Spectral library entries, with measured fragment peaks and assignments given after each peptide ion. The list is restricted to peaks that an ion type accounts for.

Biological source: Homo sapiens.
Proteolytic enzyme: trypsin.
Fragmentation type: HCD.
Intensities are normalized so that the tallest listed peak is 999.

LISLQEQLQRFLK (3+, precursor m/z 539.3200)
peak 120.081 47 F immonium
peak 129.102 61 y1-H2O
peak 130.086 67 y1-NH3
peak 147.113 105 y1
peak 173.128 228 internal-IS-CO
peak 199.180 747 a2
peak 201.123 93 internal-IS
peak 227.175 130 b2
peak 240.097 28 internal-QE-H2O
peak 242.150 35 internal-LQ
peak 258.109 50 internal-QE
peak 260.197 46 y2
peak 296.198 29 b3-H2O
peak 314.207 25 b3
peak 329.182 55 internal-SLQ
peak 386.167 24 internal-QEQ
peak 407.266 41 y3
peak 458.221 43 internal-SLQE
peak 466.787 20 y7^2
peak 531.307 35 y8^2
peak 563.371 73 y4
peak 586.828 138 y9-NH3^2
peak 595.339 132 y9^2
peak 651.880 104 y10^2
peak 686.887 72 y11-NH3^2
peak 691.425 106 y5
peak 695.396 999 y11^2
peak 742.934 28 y12-H2O^2
peak 751.938 138 y12^2
peak 804.508 113 y6
peak 932.566 127 y7
peak 1044.583 45 y8-NH3
peak 1061.610 178 y8
peak 1172.642 41 y9-NH3
peak 1189.670 58 y9
Assignment confidence: highly likely

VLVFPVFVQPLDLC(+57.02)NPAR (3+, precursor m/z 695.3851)
peak 101.072 214 Q immonium
peak 120.081 916 F immonium
peak 158.093 50 y1-NH3
peak 169.134 379 internal-PV-CO
peak 175.119 396 y1
peak 183.151 239 internal-PL-CO
peak 185.165 653 a2
peak 197.129 494 internal-PV
peak 211.144 65 internal-PL
peak 212.104 53 internal-NP
peak 213.160 806 b2
peak 219.148 254 internal-VF-CO
peak 228.133 114 internal-VQ
peak 245.128 60 internal-FP
peak 247.144 274 internal-VF
peak 312.229 229 b3
peak 343.207 246 y3
peak 344.197 521 internal-VFP
peak 360.228 56 internal-LVF
peak 440.226 131 y4-NH3
peak 443.267 349 internal-VFPV
peak 457.250 79 y4
peak 459.298 64 b4
peak 556.356 84 b5
peak 571.321 145 internal-PVFVQ
peak 583.293 54 y10-H2O^2
peak 617.281 321 y5
peak 655.419 211 b6
peak 730.366 620 y6
peak 845.392 626 y7
peak 958.474 180 y8
peak 1038.513 59 y9-NH3
peak 1055.533 999 y9
peak 1183.577 71 y10
Assignment confidence: almost certain

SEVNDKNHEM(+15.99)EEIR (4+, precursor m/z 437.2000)
peak 110.072 201 H immonium
peak 175.120 273 y1
peak 189.087 999 a2
peak 217.083 608 b2
peak 249.099 116 internal-HE-H2O
peak 267.110 105 internal-HE
peak 288.203 683 y2
peak 417.245 84 y3
peak 477.550 409 y11^3
peak 510.573 475 y12^3
peak 528.278 79 y4-H2O
peak 546.287 301 y4
peak 601.289 86 y9^2
peak 626.801 88 y10-CH4SO^2
peak 627.300 92 y10-CH4SO^2 isotope
peak 629.327 247 y5-CH4SO
peak 650.293 101 y10-NH3^2
peak 658.800 349 y10^2
peak 675.313 234 y5-H2O
peak 683.821 324 y11-CH4SO^2
peak 693.323 238 y5
peak 707.312 365 y11-NH3^2
peak 715.818 491 y11^2
peak 758.370 117 y6-CH4SO
Assignment confidence: almost certain

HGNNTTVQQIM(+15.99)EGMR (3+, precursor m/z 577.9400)
peak 175.120 129 y1
peak 228.136 228 internal-VQ
peak 257.125 235 internal-QQ
peak 277.087 47 internal-M(+15.99)E
peak 304.135 134 b6-H2O^2
peak 306.161 51 y2
peak 309.132 42 b3
peak 353.670 68 b7-H2O^2
peak 356.195 46 internal-VQQ
peak 363.182 357 y3
peak 423.176 114 b4
peak 492.226 457 y4
peak 495.732 59 y8-H2O^2
peak 506.211 146 b5-H2O
peak 524.224 114 b5
peak 575.262 233 y5-CH4SO
peak 607.261 972 b6-H2O
peak 625.271 578 b6
peak 639.263 999 y5
peak 706.332 200 b7-H2O
peak 707.320 142 b7-NH3
peak 724.339 557 b7
peak 752.347 580 y6
peak 816.404 183 y7-CH4SO
peak 852.404 152 b8
peak 863.383 65 y7-NH3
peak 880.408 621 y7
peak 944.469 136 y8-CH4SO
peak 980.463 259 b9
peak 991.439 180 y8-NH3
peak 1008.464 416 y8
Assignment confidence: almost certain

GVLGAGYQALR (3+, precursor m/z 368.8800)
peak 129.068 93 internal-GA
peak 129.104 999 a2
peak 136.078 618 Y immonium
peak 143.120 41 internal-LG-CO
peak 157.099 319 b2
peak 158.095 29 y1-NH3
peak 171.115 220 internal-LG
peak 175.121 249 y1
peak 186.090 38 internal-GAG
peak 193.100 115 internal-GY-CO
peak 221.095 49 internal-GY
peak 242.153 52 internal-LGA
peak 244.156 28 y4^2
peak 270.184 64 b3
peak 271.181 59 y2-NH3
peak 288.207 244 y2
peak 292.133 42 internal-YQ
peak 299.175 74 internal-LGAG
peak 317.176 27 y5-NH3^2
peak 325.689 44 y5^2
peak 342.219 18 y3-NH3
peak 349.155 78 internal-GYQ
peak 359.245 907 y3
peak 389.719 53 y7^2
peak 398.244 24 b5
peak 418.232 25 y8^2
peak 427.272 130 a6
peak 437.257 39 b6-H2O
peak 455.266 114 b6
peak 469.294 38 y4-H2O
peak 470.278 342 y4-NH3
peak 474.773 67 y9^2
peak 487.305 585 y4
peak 600.321 43 b7-H2O
peak 618.335 31 b7
peak 650.373 130 y5
peak 690.366 41 y6-NH3
peak 707.393 421 y6
peak 778.431 193 y7
peak 818.425 45 y8-NH3
peak 835.453 440 y8
Assignment confidence: almost certain

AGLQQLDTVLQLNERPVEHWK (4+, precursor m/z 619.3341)
peak 101.071 337 a2
peak 110.072 999 H immonium
peak 129.066 91 b2
peak 129.102 316 y1-H2O
peak 130.086 115 y1-NH3
peak 147.113 294 y1
peak 159.091 832 W immonium
peak 173.128 550 internal-TV-CO
peak 197.128 289 internal-PV
peak 201.123 99 internal-TV
peak 228.134 98 internal-LN
peak 229.117 107 internal-LD
peak 242.150 623 b3
peak 257.124 116 internal-QQ
peak 316.164 120 y2-NH3
peak 324.145 75 internal-HW
peak 333.193 501 y2
peak 370.207 264 b4
peak 611.348 74 b6
peak 654.343 356 y10^2
peak 709.859 128 y11-NH3^2
peak 718.370 282 y11^2
peak 718.875 339 y11^2 isotope
peak 774.913 310 y12^2
peak 809.412 98 b8-H2O
peak 951.522 91 y7
Assignment confidence: almost certain